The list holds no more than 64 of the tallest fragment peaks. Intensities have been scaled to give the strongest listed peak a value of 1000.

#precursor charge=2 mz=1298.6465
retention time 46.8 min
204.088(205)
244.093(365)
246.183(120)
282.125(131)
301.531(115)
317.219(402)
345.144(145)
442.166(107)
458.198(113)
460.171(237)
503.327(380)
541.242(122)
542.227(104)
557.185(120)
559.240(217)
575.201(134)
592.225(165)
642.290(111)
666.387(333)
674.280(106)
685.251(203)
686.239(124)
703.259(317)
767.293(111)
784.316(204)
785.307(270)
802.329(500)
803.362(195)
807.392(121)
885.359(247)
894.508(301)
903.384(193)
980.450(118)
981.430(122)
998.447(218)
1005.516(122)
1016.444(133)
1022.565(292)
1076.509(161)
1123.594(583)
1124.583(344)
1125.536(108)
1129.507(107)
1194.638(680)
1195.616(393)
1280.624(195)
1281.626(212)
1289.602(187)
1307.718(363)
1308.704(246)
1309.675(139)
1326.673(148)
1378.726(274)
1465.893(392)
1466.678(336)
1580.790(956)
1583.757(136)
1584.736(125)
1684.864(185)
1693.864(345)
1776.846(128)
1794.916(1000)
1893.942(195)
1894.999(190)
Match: DQTDDQVTIDSALATQK(+100.02)YSVAVK (confidence 90%)
Modifications: succinylation on K17 | Calculated mass: 2595.2552 Da | Precursor neutral mass: 2595.278 Da | Order taken from the database: D1-Q2, D10-A12, S19-V20, V22-K23
What each peak is:
- 244.09: b2
- 246.18: y2
- 317.22: y3
- 345.14: b3
- 442.17: b4-18
- 460.17: b4
- 503.33: y5
- 557.19: b5-18
- 575.20: b5
- 666.39: y6
- 685.25: b6-18
- 686.24: b6-17
- 703.26: b6
- 784.32: b7-18
- 785.31: b7-17
- 802.33: b7
- 885.36: b8-18
- 894.51: y7
- 903.38: b8
- 998.45: b9-18
- 1005.52: y8-17
- 1016.44: b9
- 1022.57: y8
- 1123.59: y9
- 1194.64: y10
- 1307.72: y11
- 1580.79: y14
- 1794.92: y16

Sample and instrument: The sample was sourced from Homo sapiens. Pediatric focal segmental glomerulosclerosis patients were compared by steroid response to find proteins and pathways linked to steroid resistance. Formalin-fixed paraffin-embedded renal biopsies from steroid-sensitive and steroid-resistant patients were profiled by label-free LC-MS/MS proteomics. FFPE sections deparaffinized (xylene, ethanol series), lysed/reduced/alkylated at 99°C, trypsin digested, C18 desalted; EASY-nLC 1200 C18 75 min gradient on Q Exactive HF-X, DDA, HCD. Experimental condition: material: kidney biopsy, formalin-fixed paraffin-embedded; clinical group: focal segmental glomerulosclerosis (children). Peptides were produced with trypsin as the protease. Fragmentation by HCD.